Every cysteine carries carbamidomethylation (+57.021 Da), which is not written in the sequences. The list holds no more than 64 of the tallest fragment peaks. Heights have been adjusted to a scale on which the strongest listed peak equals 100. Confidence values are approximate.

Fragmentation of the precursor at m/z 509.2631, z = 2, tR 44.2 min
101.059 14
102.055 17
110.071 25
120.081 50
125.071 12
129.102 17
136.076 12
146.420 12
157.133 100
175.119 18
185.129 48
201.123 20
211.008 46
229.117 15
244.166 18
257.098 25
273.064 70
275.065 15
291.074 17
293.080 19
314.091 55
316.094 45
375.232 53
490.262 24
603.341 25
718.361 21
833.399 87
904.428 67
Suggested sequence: LADDIDISR
How sure: 99%
Other contenders: none found
Elemental formula: C42H72N12O17
Theoretical neutral mass: 1016.5138 Da
Mass error: -2.2 ppm
Matched intensity: 50%
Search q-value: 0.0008
Fragment matches:
101.059 14 ?
102.055 17 ?
110.071 25 ?
120.081 50 ?
125.071 12 ?
129.102 17 ?
136.076 12 ?
146.420 12 ?
157.133 100 a2
175.119 18 y1
185.129 48 b2
201.123 20 internal IS
211.008 46 ?
229.117 15 internal DI
244.166 18 ?
257.098 25 ?
273.064 70 ?
275.065 15 ?
291.074 17 ?
293.080 19 ?
314.091 55 ?
316.094 45 ?
375.232 53 y3
490.262 24 y4
603.341 25 y5
718.361 21 y6
833.399 87 y7
904.428 67 y8

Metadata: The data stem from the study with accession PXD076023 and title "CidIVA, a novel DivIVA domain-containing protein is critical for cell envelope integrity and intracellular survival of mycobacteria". Sample details: organism: Mycobacterium smegmatis; material: cell lysate immunoprecipitate; treatment: anti-FLAG pull-down; time: 12 h growth. The proteins had been digested by trypsin. Data were collected with HCD fragmentation on orbitrap.